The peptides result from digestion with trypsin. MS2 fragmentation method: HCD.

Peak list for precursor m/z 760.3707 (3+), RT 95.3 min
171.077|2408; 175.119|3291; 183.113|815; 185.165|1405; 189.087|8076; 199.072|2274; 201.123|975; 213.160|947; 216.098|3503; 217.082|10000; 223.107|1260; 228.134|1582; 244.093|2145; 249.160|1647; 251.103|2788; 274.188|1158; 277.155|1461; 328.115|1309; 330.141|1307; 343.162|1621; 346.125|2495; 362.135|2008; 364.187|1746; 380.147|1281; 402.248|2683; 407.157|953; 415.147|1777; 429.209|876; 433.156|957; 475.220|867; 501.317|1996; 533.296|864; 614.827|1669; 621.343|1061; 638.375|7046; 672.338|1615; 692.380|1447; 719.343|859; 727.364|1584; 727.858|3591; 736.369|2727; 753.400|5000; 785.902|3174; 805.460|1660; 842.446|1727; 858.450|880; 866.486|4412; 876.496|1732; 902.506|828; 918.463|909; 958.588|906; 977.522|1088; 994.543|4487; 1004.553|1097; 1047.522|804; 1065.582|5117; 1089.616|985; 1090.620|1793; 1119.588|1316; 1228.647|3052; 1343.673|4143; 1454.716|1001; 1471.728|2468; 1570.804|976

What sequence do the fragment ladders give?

For precursor m/z 760.3707 and charge 3+: neutral mass 2278.090 Da.

The y series is read from the C-terminus and starts from water plus a proton (19.018):
y1 175.119: +156.101 = R
y2 274.188: +99.069 = V
y3 402.248: +128.060 = Q
y4 501.317: +99.069 = V
y5 638.375: +137.058 = H
y6 753.400: +115.025 = D
y7 866.486: +113.086 = L/I
y8 994.543: +128.057 = Q
y9 1065.582: +71.039 = A
y10 1228.647: +163.065 = Y
y11 1343.673: +115.026 = D
y12 1471.728: +128.055 = Q
y13 1570.804: +99.076 = V
Step from the last y ion to MH+: 708.29 = a gap that this step does not resolve

b series, reading in from the N-terminus, initial value a proton (1.007):
b2 217.082: +216.075 = a gap consistent with D + T, or E + S
b3 346.125: +129.043 = E
b4 433.156: +87.031 = S

b 433.156 plus y 1570.804 differs from the neutral mass plus two protons by 276.14 = a gap consistent with L/I + Y

That gives [216.075 Da]ES[276.14 Da]VQDYAQLDHVQVR; these steps do not settle the rest. L is written for L/I.

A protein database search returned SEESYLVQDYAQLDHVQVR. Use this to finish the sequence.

216.075 = SE (calculated 216.075)
276.14 = YL (calculated 276.147)
The peptide's calculated mass is 2278.087 Da.

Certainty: almost certain, 99%
Matched peaks:
175.119: y1
185.165: int. LV-CO
189.087: a2
199.072: b2-H2O
213.160: int. LV
216.098: int. QD-CO
217.082: b2
223.107: int. SY-CO
228.134: int. VQ
244.093: int. QD
249.160: int. YL-CO
251.103: int. SY
274.188: y2
277.155: int. YL
328.115: b3-H2O
343.162: int. VQD
346.125: b3
362.135: int. ESY-H2O
364.187: int. SYL
380.147: int. ESY
402.248: y3
407.157: int. QDY
415.147: b4-H2O
433.156: b4
501.317: y4
533.296: y9++
614.827: y10++
621.343: y5-NH3
638.375: y5
672.338: y11++
727.364: y12-H2O++
727.858: y12-NH3++
736.369: y12++
753.400: y6
785.902: y13++
842.446: y14++
866.486: y7
977.522: y8-NH3
994.543: y8
1065.582: y9
1228.647: y10
1343.673: y11
1454.716: y12-NH3
1471.728: y12
1570.804: y13